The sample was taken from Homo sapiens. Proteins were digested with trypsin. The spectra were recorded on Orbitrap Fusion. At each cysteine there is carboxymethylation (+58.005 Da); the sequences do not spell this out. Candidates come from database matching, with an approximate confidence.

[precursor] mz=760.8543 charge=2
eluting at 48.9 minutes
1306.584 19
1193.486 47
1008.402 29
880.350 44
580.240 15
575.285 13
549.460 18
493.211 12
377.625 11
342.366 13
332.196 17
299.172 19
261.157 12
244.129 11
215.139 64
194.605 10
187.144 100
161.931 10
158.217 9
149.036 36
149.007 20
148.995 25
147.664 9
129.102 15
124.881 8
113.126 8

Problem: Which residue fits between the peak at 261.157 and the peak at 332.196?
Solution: Subtraction gives 71.039, which matches the residue mass of alanine (A) (71.037).

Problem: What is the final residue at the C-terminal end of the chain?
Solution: Lysine (K)

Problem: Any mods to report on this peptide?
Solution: No reportable modification.

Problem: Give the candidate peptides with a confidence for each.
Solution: TIIGQQGDQSCANK 0.99

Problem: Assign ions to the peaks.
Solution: 129.102: y1-H2O, 187.144: a2, 215.139: b2, 244.129: y2-NH3, 261.157: y2, 299.172: IGQ internal, 332.196: y3, 493.211: y4, 580.240: y5, 880.350: y8, 1008.402: y9, 1193.486: y11, 1306.584: y12

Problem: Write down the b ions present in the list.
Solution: b2.

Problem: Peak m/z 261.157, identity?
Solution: m/z: 261.157 | Ion: y2 | Description: the last 2 residues (NK), charge 1+